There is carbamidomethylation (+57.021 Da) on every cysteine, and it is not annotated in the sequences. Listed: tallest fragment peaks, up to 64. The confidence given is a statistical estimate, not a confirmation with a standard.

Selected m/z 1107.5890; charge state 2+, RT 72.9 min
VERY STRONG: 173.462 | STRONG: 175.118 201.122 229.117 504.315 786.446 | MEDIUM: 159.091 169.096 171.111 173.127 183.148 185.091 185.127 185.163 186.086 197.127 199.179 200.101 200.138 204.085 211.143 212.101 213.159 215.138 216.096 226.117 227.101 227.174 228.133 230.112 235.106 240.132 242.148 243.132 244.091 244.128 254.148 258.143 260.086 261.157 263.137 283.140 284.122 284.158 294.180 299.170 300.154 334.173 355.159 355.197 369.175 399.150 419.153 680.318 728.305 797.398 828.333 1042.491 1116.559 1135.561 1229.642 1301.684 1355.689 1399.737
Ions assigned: {"y2 +FK": 294.180, "y4 +PI": 504.315, "y7 +PNA": 786.446, "y10 +NTD": 1116.559, "y11 +I": 1229.642, "y13 +VA": 1399.737, "b2 +GI": 171.111, "b3 +E": 300.154, "b8-18": 797.398}
Possible peptides: {"GIEDVTTVVAINTDPNAPIFK": "very likely"}
Calculated monoisotopic mass: 2213.1580 Da
Precursor mass error: +2.5 ppm
Explained intensity: 17%
Bonds covered: 8 of 20
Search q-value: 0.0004
Precursor neutral mass: 2213.163 Da
Residues whose order the peaks leave open: G1-I2, D4-V8, V9-A10, N12-D14, P15-A17, P18-I19, F20-K21

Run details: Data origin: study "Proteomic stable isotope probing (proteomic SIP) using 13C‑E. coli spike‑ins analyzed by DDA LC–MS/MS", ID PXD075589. Experimental condition: organism: mouse gut microbiome with Escherichia coli spike-in; material: feces peptides spiked with E. coli peptides; treatment: 13C-labeled E. coli peptide spike-in; dose: 50 atom% 13C. Enzyme used for proteolysis: trypsin. Precursors were fragmented using HCD; instrument: Orbitrap Fusion.